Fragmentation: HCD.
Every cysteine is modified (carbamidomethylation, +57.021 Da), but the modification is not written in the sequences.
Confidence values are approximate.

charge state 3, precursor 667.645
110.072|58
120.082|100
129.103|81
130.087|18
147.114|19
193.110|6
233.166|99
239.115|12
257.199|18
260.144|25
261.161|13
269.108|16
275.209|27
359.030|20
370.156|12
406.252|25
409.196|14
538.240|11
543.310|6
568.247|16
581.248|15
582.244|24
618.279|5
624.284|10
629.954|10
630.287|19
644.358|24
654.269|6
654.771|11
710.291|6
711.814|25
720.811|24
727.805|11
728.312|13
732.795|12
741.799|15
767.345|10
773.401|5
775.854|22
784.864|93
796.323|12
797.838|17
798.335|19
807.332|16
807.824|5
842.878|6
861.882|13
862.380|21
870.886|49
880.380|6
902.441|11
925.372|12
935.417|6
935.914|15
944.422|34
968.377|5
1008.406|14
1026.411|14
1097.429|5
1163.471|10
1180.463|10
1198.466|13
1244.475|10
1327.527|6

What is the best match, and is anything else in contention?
{"IFGDHRDEEEETHMKK": 0.99}

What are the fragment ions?
110.072 imm. H, 120.082 imm. F, 129.103 y1-H2O, 130.087 y1-NH3, 147.114 y1, 233.166 a2, 239.115 int TH, 257.199 y2-H2O, 260.144 int MK, 261.161 b2, 269.108 int HM, 275.209 y2, 370.156 int THM, 406.252 y3, 409.196 int DHR, 538.240 int HRDE, 543.310 y4, 629.954 y15 3+, 630.287 y15 3+ 13C, 644.358 y5, 720.811 b12-H2O 2+, 773.401 y6, 775.854 y12-H2O 2+, 784.864 y12 2+, 861.882 y14-H2O 2+, 862.380 y14-NH3 2+, 870.886 y14 2+, 902.441 y7, 935.417 y15-H2O 2+, 935.914 y15-NH3 2+, 944.422 y15 2+